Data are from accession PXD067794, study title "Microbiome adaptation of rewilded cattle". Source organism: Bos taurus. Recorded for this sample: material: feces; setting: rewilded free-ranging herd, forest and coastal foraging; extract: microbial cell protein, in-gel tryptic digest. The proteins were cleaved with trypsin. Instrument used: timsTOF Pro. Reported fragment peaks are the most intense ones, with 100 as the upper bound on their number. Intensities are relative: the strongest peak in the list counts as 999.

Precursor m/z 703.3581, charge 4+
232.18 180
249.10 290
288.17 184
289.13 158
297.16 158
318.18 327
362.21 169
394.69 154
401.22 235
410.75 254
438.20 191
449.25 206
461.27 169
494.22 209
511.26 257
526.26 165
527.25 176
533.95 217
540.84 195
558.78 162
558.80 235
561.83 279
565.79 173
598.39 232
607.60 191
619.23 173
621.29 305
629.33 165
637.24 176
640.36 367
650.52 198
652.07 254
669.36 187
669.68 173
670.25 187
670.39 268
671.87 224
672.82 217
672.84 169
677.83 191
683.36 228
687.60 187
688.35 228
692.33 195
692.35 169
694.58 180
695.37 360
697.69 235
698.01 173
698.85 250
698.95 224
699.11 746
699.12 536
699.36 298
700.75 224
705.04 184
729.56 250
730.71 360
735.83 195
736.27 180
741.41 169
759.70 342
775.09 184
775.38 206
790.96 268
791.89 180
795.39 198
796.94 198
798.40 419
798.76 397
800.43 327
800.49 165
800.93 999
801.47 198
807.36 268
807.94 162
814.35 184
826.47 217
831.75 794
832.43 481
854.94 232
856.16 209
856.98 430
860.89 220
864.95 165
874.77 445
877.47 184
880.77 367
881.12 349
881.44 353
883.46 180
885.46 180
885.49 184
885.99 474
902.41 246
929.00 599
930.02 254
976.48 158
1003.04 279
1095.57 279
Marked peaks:
800.43	y14++
533.95	y14+++
856.98	y15++ +I
885.49	y16++ +G
929.00	y17++ +S
1095.57	y20++ +ADF
730.71	y20+++
831.75	y23+++ +TSD
880.77	y24+++ +F
318.18	b2 +(cam)-IF
621.29	b5 +TSD
692.33	b6 +A
807.36	b7 +D
697.69	b19+++
801.47	y7-H2O
741.41	y13-NH3++
401.22	b3-H2O
698.85	prec-H2O++++
699.11	prec-NH3++++
699.36	prec-NH3++++ M+1
Top hit: (cam)-IFTSDADFSGITDDHKLAVSHVIHK
Probability: 35%
Observed mass: 2809.403 Da